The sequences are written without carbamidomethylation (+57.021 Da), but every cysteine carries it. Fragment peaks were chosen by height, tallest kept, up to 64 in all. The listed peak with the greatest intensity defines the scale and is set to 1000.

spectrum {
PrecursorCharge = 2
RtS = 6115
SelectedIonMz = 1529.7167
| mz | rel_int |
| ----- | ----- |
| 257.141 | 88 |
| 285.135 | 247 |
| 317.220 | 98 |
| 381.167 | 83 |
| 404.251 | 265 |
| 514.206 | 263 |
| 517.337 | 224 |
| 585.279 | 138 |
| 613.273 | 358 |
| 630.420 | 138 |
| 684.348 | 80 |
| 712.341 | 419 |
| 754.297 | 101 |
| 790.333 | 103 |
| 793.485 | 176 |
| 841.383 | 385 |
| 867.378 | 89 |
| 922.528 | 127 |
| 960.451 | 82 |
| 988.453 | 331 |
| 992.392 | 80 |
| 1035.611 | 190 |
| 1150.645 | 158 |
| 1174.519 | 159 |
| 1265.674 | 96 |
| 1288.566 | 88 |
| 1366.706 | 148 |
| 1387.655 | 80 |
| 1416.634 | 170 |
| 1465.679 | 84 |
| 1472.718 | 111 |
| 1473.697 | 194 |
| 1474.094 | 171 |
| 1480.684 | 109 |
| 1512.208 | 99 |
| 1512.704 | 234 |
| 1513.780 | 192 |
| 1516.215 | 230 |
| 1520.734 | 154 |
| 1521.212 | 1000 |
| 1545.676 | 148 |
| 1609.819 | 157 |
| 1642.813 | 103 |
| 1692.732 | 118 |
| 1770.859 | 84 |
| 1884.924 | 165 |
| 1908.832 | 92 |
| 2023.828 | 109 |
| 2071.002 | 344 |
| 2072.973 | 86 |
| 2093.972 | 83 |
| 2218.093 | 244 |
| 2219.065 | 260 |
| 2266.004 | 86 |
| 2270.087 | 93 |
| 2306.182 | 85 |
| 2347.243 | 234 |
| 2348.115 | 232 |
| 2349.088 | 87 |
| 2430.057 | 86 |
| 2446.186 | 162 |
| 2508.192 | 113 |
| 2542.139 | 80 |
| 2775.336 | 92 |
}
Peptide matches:
- HFNDVVEFGENQEFTDDIEYLLSGLK (99%)
Mods: none | Chemical formula: C138H200N32O47 | Precursor mass error: -1.8 ppm | Intensity explained: 69% | Backbone bonds with an ion: 20 of 25 | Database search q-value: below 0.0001 | Protein: Wings apart-like protein homolog (WAPL, Q7Z5K2) | Order taken from the database: H1-F2, N3-D4, G9-E10, G24-K26
Annotated peaks: 257.141 is a2; 285.135 is b2; 317.220 is y3; 381.167 is b3-H2O; 404.251 is y4; 514.206 is b4; 517.337 is y5; 585.279 is a5; 613.273 is b5; 630.420 is y6; 684.348 is a6; 712.341 is b6; 793.485 is y7; 841.383 is b7; 922.528 is y8; 988.453 is b8; 1035.611 is y9; 1150.645 is y10; 1174.519 is b10; 1265.674 is y11; 1288.566 is b11; 1366.706 is y12; 1387.655 is y24++; 1416.634 is b12; 1513.780 is y13; 1520.734 is precursor-H2O++; 1521.212 is precursor-NH3++; 1545.676 is b13; 1642.813 is y14; 1692.732 is b14; 1770.859 is y15; 1884.924 is y16; 1908.832 is b16; 2023.828 is b17; 2071.002 is y18; 2218.093 is y19; 2446.186 is y21; 2542.139 is b21

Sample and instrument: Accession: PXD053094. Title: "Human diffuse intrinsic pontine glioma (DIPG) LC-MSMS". The sample was sourced from Homo sapiens. Experimental condition: material: anti-Flag immunoprecipitate from whole-cell lysate; extract: Flag affinity pull-down, SDS-PAGE gel bands. Proteins were subjected to digestion with trypsin. Instrument used: Q Exactive HF. Fragmentation used: HCD.